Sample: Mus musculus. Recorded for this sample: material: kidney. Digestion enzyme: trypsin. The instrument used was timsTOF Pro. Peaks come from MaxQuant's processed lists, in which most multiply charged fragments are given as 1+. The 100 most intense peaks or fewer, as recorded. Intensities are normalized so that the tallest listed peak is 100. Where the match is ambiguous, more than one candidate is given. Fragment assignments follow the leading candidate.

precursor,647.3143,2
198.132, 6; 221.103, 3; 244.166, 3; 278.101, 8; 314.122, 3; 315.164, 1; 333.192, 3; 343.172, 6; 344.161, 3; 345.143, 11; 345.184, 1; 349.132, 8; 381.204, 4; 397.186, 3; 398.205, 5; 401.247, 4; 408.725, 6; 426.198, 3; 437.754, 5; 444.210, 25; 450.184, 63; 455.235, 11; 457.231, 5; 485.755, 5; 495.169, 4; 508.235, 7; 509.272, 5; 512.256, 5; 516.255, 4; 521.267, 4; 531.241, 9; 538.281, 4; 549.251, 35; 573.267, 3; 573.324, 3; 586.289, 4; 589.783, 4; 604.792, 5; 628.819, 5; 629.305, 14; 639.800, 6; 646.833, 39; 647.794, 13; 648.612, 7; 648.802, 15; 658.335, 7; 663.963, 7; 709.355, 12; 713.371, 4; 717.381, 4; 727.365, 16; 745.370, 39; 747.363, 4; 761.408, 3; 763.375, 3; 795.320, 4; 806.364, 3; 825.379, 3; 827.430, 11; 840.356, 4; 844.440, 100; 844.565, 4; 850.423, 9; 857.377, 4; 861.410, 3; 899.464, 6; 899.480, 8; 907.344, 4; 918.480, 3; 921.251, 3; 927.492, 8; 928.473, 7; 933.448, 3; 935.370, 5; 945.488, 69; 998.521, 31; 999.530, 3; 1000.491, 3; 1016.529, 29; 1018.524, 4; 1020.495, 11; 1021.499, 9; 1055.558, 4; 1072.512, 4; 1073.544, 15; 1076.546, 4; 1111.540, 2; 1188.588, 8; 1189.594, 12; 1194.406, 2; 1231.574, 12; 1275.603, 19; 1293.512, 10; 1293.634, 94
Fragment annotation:
278.10 → y3 +GDS
349.13 → y4 +A
450.18 → y5 +T
549.25 → y6 +V
763.38 → y7 +K[hydroxyisobutyryl]
850.42 → y8 +S
444.21 → b5
531.24 → b6 +S
745.37 → b7 +K[hydroxyisobutyryl]
844.44 → b8 +V
945.49 → b9 +T
1016.53 → b10 +A
1073.54 → b11 +G
1188.59 → b12 +D
933.45 → y9-H2O
1020.50 → y10-H2O
589.78 → y12-H2O^2+
426.20 → b5-H2O
727.37 → b7-H2O
827.43 → b8-NH3
927.49 → b9-H2O
928.47 → b9-NH3
998.52 → b10-H2O
1055.56 → b11-H2O
717.38 → a7
999.53 → b10-H2O M+1
1021.50 → y10-H2O M+1
1189.59 → b12 M+1
Proposed peptide: PSASTSK[hydroxyisobutyryl]VTAGDS
Est. probability: 90%
Modifications: hydroxyisobutyrylation on K7; Molecular formula: C52H88N14O24; Monoisotopic mass: 1292.6096 Da; Precursor mass error: +3.4 ppm; Intensity explained: 53%; Source protein: Electrogenic aspartate/glutamate antiporter SLC25A13, mitochondrial (Slc25a13, Q9QXX4); Organism: Mus musculus